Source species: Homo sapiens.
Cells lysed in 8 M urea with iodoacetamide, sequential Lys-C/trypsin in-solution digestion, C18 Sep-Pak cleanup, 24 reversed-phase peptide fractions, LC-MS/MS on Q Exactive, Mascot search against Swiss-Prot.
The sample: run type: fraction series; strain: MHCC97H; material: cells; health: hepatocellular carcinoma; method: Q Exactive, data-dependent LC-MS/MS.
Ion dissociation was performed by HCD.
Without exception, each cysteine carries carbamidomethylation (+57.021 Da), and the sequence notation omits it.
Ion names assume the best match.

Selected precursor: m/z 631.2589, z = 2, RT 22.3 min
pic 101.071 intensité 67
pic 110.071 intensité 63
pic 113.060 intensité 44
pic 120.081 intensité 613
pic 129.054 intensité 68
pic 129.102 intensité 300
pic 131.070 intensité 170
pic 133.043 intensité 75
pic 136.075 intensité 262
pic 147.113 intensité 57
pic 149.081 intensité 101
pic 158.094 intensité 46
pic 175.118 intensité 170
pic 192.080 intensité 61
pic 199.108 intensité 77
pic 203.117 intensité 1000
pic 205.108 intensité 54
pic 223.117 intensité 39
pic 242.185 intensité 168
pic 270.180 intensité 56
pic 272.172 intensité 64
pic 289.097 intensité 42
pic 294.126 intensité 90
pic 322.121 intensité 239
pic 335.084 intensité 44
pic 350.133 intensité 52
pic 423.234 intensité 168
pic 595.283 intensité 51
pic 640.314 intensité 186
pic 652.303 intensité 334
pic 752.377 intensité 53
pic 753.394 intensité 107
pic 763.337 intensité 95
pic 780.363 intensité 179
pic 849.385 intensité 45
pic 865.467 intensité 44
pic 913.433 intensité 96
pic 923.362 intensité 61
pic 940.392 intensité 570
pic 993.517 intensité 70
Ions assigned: 175.118 [y1 +R], 423.234 [y3 +FT], 595.283 [y5 +GD], 652.303 [y6 +G], 780.363 [y7 +Q], 940.392 [y8 +C], 322.121 [b2 +(+43.01)-FM], 158.094 [y1-NH3], 763.337 [y7-NH3], 923.362 [y8-NH3], 294.126 [a2], 289.097 [int CQ], 101.071 [immonium Q], 120.081 [immonium F], 133.043 [immonium C(cam)]
Best hit: (+43.01)-FMCQGGDFTR
Confidence: 99%
Modified residues: carbamylation on the N-terminus; Chemical formula: C52H76N16O17S2; Monoisotopic mass: 1260.5016 Da; Mass error: +1.3 ppm; Explained intensity: 46%; Neutral mass: 1260.503 Da; Stretches of unproven order: F1-M2, G6-D7, F8-T9